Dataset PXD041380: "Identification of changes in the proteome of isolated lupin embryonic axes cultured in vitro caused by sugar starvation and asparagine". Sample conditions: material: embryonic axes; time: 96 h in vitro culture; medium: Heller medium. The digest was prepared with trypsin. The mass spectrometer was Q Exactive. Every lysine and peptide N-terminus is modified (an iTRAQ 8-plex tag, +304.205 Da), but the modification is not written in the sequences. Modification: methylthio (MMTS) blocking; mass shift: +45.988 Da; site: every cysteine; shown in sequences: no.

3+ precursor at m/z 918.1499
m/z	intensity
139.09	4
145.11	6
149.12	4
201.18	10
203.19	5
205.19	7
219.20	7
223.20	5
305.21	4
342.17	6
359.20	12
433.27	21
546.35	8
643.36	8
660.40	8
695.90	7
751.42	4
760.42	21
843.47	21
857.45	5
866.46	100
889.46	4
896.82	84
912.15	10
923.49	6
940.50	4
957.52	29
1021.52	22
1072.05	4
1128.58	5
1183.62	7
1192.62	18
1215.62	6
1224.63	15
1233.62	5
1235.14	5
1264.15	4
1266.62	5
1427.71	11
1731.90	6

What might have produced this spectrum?
QLNM(+15.99)VDPDEKDSIGNLPSR (confidence 99%)

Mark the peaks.
359.20 [y3 +PSR] | 643.36 [y6 +GNL] | 843.47 [y8 +SI] | 695.90 [y10++ +KD] | 760.42 [y11++ +E] | 1731.90 [y13 +PD] | 866.46 [y13++] | 433.27 [b1 +Q] | 546.35 [b2 +L] | 660.40 [b3 +N] | 1021.52 [b6 +M(+15.99)VD] | 1233.62 [b8 +PD] | 342.17 [y3-NH3] | 751.42 [y11-H2O++] | 857.45 [y13-H2O++] | 957.52 [b6-CH4SO] | 896.82 [precursor-CH4SO+++] | 912.15 [precursor-H2O+++] | 889.46 [internal PDEKD] | 305.21 [tag ion]

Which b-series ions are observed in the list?
b1, b2, b3, b6 and b8.

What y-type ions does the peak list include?
y3, y6, y8, y10, y11 and y13.

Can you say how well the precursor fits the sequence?
That is an error of -1.6 ppm, since the calculated m/z is 918.1514.

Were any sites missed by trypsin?
Missed cleavages: 1; C-terminal to K10.